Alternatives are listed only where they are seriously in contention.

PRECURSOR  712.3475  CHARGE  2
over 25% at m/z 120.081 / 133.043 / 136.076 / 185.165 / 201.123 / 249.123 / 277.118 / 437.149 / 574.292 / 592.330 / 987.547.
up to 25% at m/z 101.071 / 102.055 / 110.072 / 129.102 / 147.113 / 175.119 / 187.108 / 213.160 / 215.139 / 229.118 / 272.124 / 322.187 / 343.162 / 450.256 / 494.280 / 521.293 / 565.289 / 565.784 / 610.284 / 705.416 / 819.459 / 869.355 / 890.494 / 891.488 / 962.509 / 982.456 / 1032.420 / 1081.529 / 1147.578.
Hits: {"FEC[+57.0215]PANIAATTTK": "99%"}
Modified residues: carbamidomethylation on C3; Formula: C61H98N16O21S; Monoisotopic mass: 1422.6813 Da; Mass error: -0.6 ppm; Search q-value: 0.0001; Protein match: Dipeptidyl-peptidase I (GL50803_0014566, A8B4V5); Residues: 46-58; Organism: Giardia intestinalis; Observed mass: 1422.680 Da; Order not shown by the fragments: F1-E2
Ions assigned: 102.06: immonium E | 120.08: immonium F | 129.10: y1-H2O | 133.04: immonium C(cam) | 147.11: y1 | 249.12: a2 | 277.12: b2 | 437.15: b3 | 450.26: y4 | 494.28: y10^2 | 521.29: y5 | 565.29: y11-H2O^2 | 565.78: y11-NH3^2 | 574.29: y11^2 | 592.33: y6 | 705.42: y7 | 819.46: y8 | 890.49: y9 | 987.55: y10 | 1147.58: y11

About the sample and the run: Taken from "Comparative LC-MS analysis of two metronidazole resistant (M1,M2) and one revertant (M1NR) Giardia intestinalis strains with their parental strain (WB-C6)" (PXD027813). The sample was sourced from Giardia lamblia ATCC 50803. Sample conditions: material: trophozoite cells; medium: TYI-S-33; strain: WB-C6; genotype: parental, metronidazole sensitive. Proteins were digested with trypsin. The instrument was Q Exactive Plus, and the fragmentation method was HCD.